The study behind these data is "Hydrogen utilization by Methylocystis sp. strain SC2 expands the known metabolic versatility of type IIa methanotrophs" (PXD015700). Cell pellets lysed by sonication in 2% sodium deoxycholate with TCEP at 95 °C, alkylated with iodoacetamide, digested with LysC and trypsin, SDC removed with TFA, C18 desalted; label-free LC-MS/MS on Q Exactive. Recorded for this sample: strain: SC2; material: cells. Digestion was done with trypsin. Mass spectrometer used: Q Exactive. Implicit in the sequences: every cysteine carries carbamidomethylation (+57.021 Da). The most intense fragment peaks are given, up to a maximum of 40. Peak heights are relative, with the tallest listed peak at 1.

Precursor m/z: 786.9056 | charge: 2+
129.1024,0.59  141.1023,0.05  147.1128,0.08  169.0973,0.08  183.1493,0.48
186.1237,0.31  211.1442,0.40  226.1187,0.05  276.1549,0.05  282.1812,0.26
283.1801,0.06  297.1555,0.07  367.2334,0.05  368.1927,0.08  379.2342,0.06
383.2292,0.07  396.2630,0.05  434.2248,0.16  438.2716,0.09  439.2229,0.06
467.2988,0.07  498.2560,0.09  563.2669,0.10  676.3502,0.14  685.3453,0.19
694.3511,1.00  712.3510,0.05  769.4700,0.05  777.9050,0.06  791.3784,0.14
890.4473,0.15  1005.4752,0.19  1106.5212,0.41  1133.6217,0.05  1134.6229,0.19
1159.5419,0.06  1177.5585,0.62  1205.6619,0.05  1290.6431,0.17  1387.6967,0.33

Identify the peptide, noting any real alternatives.
GKPLATDVDIEGTEK
Certainty: 0.99
Close rivals: none

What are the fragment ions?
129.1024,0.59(y1-18)  141.1023,0.05(?)  147.1128,0.08(y1)  169.0973,0.08(b2-17)  183.1493,0.48(internal-PL-28)
186.1237,0.31(b2)  211.1442,0.40(internal-PL)  226.1187,0.05(?)  276.1549,0.05(y2)  282.1812,0.26(internal-PLA)
283.1801,0.06(b3)  297.1555,0.07(?)  367.2334,0.05(?)  368.1927,0.08(?)  379.2342,0.06(b4-17)
383.2292,0.07(internal-PLAT)  396.2630,0.05(b4)  434.2248,0.16(y4)  438.2716,0.09(?)  439.2229,0.06(?)
467.2988,0.07(b5)  498.2560,0.09(internal-PLATD)  563.2669,0.10(y5)  676.3502,0.14(y6)  685.3453,0.19(y13-18^2+)
694.3511,1.00(y13^2+)  712.3510,0.05(?)  769.4700,0.05(?)  777.9050,0.06(precursor-18^2+)  791.3784,0.14(y7)
890.4473,0.15(y8)  1005.4752,0.19(y9)  1106.5212,0.41(y10)  1133.6217,0.05(?)  1134.6229,0.19(?)
1159.5419,0.06(y11-18)  1177.5585,0.62(y11)  1205.6619,0.05(?)  1290.6431,0.17(y12)  1387.6967,0.33(y13)

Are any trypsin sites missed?
There are none.

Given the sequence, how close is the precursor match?
The calculated m/z equals 786.9094; accordingly, the error equals -4.8 ppm.